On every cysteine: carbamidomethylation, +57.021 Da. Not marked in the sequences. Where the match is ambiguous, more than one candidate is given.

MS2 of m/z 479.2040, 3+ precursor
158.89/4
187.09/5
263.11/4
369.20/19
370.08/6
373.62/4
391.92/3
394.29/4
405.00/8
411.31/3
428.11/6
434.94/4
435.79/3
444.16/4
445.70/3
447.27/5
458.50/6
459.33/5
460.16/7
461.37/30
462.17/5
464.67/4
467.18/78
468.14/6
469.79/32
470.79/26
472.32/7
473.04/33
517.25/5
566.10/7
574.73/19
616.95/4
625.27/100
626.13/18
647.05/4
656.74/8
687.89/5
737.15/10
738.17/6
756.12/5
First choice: DATDDFEDVGHSK (prob. 90%)
Mods: none
Formula: C59H86N16O26
Precursor mass error: +0.2 ppm
Share of listed intensity explained: 33%
Bond coverage: 4 of 12
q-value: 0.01
Measured neutral mass: 1434.590 Da
Peak annotations:
187.09 → b2
428.11 → y4
473.04 → precursor-H2O+++
517.25 → y9++
574.73 → y10++
625.27 → y11++

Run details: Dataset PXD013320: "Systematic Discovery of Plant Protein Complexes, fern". The sample was obtained from Ceratopteris richardii. The sample: run type: fraction series; material: frond extract; extract: native extract, size exclusion chromatography. Protease used: trypsin. Tandem mass spectra were obtained on Orbitrap Fusion. Fragment tolerance: 0.5 m/z.